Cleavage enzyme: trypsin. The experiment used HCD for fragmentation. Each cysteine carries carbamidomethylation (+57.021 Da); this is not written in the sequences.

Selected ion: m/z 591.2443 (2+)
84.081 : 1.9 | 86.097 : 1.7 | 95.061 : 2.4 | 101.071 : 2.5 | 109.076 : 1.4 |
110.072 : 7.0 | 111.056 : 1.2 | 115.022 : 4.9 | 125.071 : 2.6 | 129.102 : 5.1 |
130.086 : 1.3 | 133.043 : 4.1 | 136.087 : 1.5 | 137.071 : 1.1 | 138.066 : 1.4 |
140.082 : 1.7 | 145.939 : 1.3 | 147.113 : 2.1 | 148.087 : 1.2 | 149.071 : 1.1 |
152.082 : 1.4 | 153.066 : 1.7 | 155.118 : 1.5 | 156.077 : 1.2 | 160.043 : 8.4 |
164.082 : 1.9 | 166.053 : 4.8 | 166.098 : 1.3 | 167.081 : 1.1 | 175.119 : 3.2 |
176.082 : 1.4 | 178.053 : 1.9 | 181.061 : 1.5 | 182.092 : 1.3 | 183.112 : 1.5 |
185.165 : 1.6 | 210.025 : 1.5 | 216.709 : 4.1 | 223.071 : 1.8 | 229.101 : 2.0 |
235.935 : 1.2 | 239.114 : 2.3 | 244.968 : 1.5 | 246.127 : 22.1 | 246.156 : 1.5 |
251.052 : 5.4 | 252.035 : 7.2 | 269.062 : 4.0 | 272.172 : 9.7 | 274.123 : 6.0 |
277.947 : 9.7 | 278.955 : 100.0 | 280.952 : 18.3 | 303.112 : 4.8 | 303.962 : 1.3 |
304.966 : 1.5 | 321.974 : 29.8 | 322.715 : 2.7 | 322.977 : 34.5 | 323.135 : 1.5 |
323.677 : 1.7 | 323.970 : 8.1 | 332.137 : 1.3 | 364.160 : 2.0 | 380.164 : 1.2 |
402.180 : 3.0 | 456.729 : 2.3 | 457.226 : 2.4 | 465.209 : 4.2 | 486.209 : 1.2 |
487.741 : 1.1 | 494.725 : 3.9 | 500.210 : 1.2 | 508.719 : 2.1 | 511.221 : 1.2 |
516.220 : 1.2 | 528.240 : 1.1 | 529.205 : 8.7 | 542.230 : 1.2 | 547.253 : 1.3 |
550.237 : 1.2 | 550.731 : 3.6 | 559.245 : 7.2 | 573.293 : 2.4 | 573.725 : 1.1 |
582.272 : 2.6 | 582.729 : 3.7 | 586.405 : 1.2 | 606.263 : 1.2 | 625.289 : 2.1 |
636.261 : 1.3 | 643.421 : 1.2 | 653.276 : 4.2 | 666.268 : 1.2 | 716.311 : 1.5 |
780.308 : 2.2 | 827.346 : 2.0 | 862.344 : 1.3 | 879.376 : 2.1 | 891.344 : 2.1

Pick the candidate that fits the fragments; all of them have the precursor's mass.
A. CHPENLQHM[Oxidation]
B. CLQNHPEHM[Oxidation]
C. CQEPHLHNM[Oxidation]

The answer is B.

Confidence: firm
Peak labels: y1 = 166.053, y2 = 303.112, y4 = 529.205, y5 = 666.268, y6 = 780.308, y8(2+) = 511.221, b2 = 274.123, b3 = 402.180, b4 = 516.220, b5 = 653.276, b7 = 879.376, b8(2+) = 508.719, y2-CH4SO = 239.114, y4-CH4SO = 465.209, y6-CH4SO = 716.311, y7-NH3 = 891.344, b5-NH3 = 636.261, b7-NH3 = 862.344, b8-NH3(2+) = 500.210, a1 = 133.043, a2 = 246.127, a5 = 625.289, prec-CH4SO(2+) = 559.245, prec-NH3(2+) = 582.729, immonium L/I = 86.097, immonium Q = 101.071, immonium H = 110.072